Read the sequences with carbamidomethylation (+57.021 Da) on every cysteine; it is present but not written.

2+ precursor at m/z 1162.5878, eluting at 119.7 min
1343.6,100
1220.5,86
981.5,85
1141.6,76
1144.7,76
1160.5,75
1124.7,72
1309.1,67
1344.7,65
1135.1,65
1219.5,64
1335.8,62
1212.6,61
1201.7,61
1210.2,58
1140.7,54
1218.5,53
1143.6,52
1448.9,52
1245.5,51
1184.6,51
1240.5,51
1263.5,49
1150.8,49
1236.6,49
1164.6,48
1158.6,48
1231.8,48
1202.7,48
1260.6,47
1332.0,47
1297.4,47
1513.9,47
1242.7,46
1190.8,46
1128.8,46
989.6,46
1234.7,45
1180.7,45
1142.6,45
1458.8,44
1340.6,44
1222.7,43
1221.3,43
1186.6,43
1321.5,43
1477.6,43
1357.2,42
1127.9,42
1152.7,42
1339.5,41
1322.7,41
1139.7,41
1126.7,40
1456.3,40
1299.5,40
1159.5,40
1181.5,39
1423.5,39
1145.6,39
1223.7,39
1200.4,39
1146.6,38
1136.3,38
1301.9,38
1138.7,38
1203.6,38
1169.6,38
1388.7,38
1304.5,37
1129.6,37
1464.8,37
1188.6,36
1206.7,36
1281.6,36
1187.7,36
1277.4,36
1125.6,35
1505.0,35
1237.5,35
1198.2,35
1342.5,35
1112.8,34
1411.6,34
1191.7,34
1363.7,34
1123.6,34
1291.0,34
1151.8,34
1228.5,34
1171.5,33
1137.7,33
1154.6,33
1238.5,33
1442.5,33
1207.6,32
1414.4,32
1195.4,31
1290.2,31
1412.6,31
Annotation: nothing assigned
What it could be: unidentified

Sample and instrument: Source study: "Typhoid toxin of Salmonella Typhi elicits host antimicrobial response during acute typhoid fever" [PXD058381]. The analysed material came from Homo sapiens. Conditions of this sample: material: blood plasma, immunodepleted of 14 abundant proteins. Digestion protease: trypsin. Spectra were recorded on LTQ Orbitrap Elite using CID fragmentation. Fragment m/z values are accurate only to about 0.5.